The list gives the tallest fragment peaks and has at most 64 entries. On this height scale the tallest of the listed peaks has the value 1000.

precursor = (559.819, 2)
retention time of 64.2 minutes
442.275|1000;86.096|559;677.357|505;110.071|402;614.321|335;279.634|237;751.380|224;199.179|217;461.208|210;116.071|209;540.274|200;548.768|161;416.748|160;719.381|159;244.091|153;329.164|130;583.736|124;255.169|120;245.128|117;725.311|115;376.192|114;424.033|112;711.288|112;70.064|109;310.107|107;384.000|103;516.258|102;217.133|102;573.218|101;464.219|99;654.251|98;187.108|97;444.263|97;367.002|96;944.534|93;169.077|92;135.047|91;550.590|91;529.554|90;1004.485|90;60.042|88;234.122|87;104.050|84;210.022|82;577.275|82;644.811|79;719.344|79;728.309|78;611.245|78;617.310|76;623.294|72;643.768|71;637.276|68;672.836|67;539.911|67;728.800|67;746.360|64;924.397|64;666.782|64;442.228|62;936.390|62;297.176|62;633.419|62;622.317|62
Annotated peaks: immonium P (70.064); immonium L/I (86.096); immonium H (110.071); b2+ (255.169); y7++ (376.192); y4+ (442.275); y5-NH3+ (540.274); y6+ (614.321); b6+ (677.357); y7+ (751.380)
Match: [+27.9949]-LIIHGDPGIR
Estimated confidence: fair
Measured neutral mass: 1117.623 Da

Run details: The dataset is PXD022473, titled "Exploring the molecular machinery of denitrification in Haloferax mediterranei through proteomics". This sample is of Haloferax mediterranei ATCC 33500 origin. Recorded for this sample: strain: R-4 (ATCC 33500); material: membrane fraction (detergent micelles); genotype: wild type; treatment: anaerobic with 50 mM nitrate (denitrifying); time: 6 days anaerobic incubation; medium: 20% salt water with 0.5% yeast extract; extract: Triton X-100 solubilised membrane proteins; method: reversed-phase peptide LC, positive ESI QTOF, Auto MS/MS. Digestion protease: trypsin. Method used for fragmentation: CID.